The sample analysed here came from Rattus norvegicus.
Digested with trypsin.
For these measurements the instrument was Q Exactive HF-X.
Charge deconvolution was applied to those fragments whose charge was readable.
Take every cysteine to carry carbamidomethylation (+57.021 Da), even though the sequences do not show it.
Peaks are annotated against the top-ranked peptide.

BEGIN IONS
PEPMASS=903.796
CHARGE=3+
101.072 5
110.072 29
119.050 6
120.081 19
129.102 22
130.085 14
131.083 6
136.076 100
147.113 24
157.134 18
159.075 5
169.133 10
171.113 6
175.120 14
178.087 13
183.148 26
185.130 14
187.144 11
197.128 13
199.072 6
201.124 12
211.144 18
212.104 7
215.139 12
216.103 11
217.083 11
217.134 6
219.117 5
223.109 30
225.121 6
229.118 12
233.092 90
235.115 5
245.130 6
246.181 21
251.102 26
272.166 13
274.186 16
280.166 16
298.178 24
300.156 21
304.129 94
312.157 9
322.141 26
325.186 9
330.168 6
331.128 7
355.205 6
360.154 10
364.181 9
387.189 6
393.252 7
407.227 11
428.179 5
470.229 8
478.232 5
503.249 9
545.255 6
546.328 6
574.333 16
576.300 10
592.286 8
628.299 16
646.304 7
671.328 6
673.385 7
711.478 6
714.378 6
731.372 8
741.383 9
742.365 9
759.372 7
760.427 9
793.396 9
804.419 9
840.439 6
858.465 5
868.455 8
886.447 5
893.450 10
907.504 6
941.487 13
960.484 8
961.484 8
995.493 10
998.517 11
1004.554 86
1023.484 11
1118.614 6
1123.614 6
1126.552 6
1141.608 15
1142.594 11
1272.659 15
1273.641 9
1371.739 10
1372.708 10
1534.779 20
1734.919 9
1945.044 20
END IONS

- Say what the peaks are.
  110.07 [H immonium], 120.08 [F immonium], 129.10 [y1-H2O], 130.09 [y1-NH3], 131.08 [int SA-CO], 136.08 [Y immonium], 147.11 [y1], 157.13 [int AL-CO], 159.08 [int SA], 183.15 [int PL-CO], 185.13 [int AL], 187.14 [int TI-CO], 197.13 [int TI-H2O], 199.07 [int DT-H2O], 201.12 [int LS], 211.14 [int PL], 212.10 [int NP], 215.14 [int TI], 217.08 [int DT], 217.13 [int PF-CO], 223.11 [a2], 229.12 [int LD], 233.09 [b2-H2O], 245.13 [int PF], 246.18 [y2], 251.10 [b2], 280.17 [int PLS-H2O], 298.18 [int PLS], 300.16 [int ALD], 304.13 [b3-H2O], 312.16 [int LDT-H2O], 322.14 [b3], 325.19 [int NPL], 330.17 [int LDT], 387.19 [int SALD], 428.18 [int DTNP], 545.26 [int PFWN], 759.37 [y12-NH3 2+], 760.43 [y6], 907.50 [y7], 1004.55 [y8], 1123.61 [y9-H2O], 1141.61 [y9], 1272.66 [y10], 1273.64 [y22 2+], 1371.74 [y11], 1534.78 [y12], 1734.92 [y14], 1945.04 [y16]

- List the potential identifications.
  YSALDTNPLSLYVMHPFWNTIVK 0.99

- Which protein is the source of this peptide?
  Selenoprotein I (Selenoi, B4F7D7), residues 120 to 142; it is shared, with other genes numbering 1.

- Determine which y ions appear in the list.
  y1, y2, y6, y7, y8, y9, y10, y11, y12, y14, y16 and y22.

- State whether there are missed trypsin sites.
  No, none.

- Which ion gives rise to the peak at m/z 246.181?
  The ion observed at m/z 246.181 is y2. It represents the last 2 residues (VK), charge 1+.